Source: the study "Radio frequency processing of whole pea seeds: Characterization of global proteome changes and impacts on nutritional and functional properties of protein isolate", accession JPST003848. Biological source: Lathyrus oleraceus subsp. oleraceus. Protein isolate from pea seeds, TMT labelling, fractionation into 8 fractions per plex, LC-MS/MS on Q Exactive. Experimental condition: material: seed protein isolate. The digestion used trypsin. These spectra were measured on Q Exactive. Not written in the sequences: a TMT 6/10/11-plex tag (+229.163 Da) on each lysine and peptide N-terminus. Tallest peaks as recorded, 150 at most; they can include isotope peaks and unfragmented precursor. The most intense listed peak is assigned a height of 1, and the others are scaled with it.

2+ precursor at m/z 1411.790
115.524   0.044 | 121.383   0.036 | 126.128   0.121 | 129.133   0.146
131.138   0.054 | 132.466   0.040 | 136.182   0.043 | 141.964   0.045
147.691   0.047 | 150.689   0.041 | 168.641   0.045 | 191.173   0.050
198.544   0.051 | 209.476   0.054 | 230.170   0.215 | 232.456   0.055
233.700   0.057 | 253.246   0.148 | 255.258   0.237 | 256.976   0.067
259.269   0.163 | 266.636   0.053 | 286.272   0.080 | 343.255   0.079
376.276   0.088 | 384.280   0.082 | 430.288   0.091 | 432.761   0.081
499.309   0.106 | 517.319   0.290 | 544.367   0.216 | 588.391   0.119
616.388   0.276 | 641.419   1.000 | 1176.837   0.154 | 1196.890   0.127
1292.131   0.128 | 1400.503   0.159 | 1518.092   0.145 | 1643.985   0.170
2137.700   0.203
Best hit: LSSVPSGGGAVAVSAVSGGGAAAAAPPAK
ID confidence: 90%
Not ruled out: none found
Modified residues: only the fixed ones; Chemical formula: C117[13C]8H210N32[15N]2O39; Monoisotopic mass: 2821.5704 Da; Bond coverage: 7 of 28; Organism: Pisum sativum; Precursor neutral mass: 2821.565 Da; Stretches of unproven order: P5-A25, P27-A28
Assigned peaks:
reporter	126.128
reporter	129.133
reporter	131.138
whole tag	230.170
b1+	343.255
y1+	376.276
b2+	430.288
b3-H2O+	499.309
b3+	517.319
y3+	544.367
a4+	588.391
b4+	616.388
y4+	641.419